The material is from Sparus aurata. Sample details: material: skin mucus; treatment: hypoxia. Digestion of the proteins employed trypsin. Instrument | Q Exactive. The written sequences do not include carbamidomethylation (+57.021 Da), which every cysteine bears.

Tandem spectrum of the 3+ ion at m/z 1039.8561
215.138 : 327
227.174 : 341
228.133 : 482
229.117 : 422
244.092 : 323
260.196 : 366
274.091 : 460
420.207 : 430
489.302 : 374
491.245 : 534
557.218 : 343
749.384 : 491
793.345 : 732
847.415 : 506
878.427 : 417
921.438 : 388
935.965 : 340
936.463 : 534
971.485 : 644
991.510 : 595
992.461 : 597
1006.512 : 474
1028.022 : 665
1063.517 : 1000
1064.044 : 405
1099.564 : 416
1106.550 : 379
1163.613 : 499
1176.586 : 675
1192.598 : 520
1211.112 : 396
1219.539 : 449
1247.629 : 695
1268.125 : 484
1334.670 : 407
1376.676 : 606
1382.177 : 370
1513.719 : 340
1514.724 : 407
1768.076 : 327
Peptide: (-17.03)-QSDKDHVTVIGAGVTLHEALAAADMLASEGK, probability 90%
Mods: cyclisation to pyroglutamate on the N-terminus
Elemental formula: C133H217N37O47S
Calculated mass: 3116.5448 Da
Source protein: Transketolase (TKTL2, A0A671USA3)
Protein positions: 506-536
Protein's organism: Sparus aurata
Peak assignments:
420.207 y4+
491.245 y5+
921.438 y9+
992.461 y10+
1063.517 y11+
1176.586 y12+
1247.629 y13+
1376.676 y14+
1513.719 y15+
1006.512 y21++
557.218 b5+
793.345 b7+
1106.550 b10+
935.965 b18++
971.485 b19++
1028.022 b20++
215.138 int. TL
228.133 int. AGV
936.463 b18++ isotope
1514.724 y15+ isotope